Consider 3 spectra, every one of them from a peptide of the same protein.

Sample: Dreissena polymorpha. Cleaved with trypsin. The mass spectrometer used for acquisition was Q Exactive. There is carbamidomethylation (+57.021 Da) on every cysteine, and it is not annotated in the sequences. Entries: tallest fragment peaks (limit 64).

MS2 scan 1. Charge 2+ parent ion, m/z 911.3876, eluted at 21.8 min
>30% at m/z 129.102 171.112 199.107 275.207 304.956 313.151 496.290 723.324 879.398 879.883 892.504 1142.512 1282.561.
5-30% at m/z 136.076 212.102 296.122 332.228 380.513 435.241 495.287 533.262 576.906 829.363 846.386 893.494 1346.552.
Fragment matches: 129.102 y1-18, 136.076 Y immonium, 171.112 a2, 199.107 b2, 275.207 y2, 296.122 b3-17, 313.151 b3, 435.241 y3, 723.324 y5, 1142.512 y8, 1282.561 y10-64, 1346.552 y10
Matches:
- TPNYGM(+15.99)YQQCQCKK, almost certain

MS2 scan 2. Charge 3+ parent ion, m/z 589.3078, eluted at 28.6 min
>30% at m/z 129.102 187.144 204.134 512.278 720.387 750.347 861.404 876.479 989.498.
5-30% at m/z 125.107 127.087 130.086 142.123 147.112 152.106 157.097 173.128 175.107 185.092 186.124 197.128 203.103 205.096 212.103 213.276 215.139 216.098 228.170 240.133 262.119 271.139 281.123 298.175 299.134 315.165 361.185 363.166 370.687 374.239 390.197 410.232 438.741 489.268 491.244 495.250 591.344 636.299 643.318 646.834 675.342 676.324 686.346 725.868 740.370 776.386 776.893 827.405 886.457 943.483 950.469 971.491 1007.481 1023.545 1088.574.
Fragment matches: 129.102 y1-18, 130.086 y1-17, 147.112 y1, 186.124 y2-18, 187.144 a2, 197.128 b2-18, 204.134 y2, 215.139 b2, 216.098 internal TGG, 262.119 internal GGF, 298.175 b3-18, 315.165 y3-18, 361.185 internal GGFV, 363.166 internal TGGF, 390.197 y4, 491.244 y5, 495.250 y11^2, 646.834 y14^2, 675.342 y15^2, 676.324 y8, 725.868 y16^2, 776.386 y17^2, 776.893 y17^2 M+1, 861.404 y10, 971.491 y11-18, 989.498 y11, 1088.574 y12
Matches:
- LTTTGGFVKGQGGATGEGK, almost certain

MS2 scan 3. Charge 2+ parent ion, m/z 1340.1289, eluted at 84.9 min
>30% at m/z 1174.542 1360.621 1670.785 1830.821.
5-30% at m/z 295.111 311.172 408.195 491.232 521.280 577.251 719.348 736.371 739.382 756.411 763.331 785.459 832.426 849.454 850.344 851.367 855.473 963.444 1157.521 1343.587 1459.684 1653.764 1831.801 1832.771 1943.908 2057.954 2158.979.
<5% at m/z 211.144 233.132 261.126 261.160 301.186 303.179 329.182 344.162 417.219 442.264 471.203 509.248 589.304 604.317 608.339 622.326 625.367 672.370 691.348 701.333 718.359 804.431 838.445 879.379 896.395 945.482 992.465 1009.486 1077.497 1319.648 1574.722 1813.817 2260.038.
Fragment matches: 233.132 internal M(+15.99)I-28, 261.126 internal M(+15.99)I, 261.160 b2, 295.111 internal FM(+15.99), 303.179 y2, 311.172 internal PNV, 329.182 internal ITN, 408.195 b3, 417.219 y3, 442.264 internal ITNL, 471.203 internal CPNV, 521.280 b4, 577.251 y4, 604.317 b5-18, 622.326 b5, 672.370 b6-64, 718.359 b6-18, 719.348 b6-17, 736.371 b6, 763.331 y5, 785.459 b7-64, 832.426 b7-17, 849.454 b7, 945.482 b8-64, 963.444 y7, 992.465 b8-17, 1009.486 b8, 1077.497 y8, 1157.521 y9-17, 1174.542 y9, 1319.648 b11, 1343.587 y10-17, 1360.621 y10, 1459.684 y11, 1653.764 y13-17, 1670.785 y13, 1830.821 y14, 1943.908 y15, 2057.954 y16, 2158.979 y17
Matches:
- IFM(+15.99)ITNLCPNVWPNLSWCNQR, highly likely

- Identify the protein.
  Cellulase (DPMN_050895, A0A9D4HNF6).

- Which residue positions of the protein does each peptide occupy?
  LTTTGGFVKGQGGATGEGK (94-112), IFMITNLCPNVWPNLSWCNQR (115-135), TPNYGMYQQCQCKK (185-198).

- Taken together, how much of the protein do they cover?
  54 out of 206 residues (26%).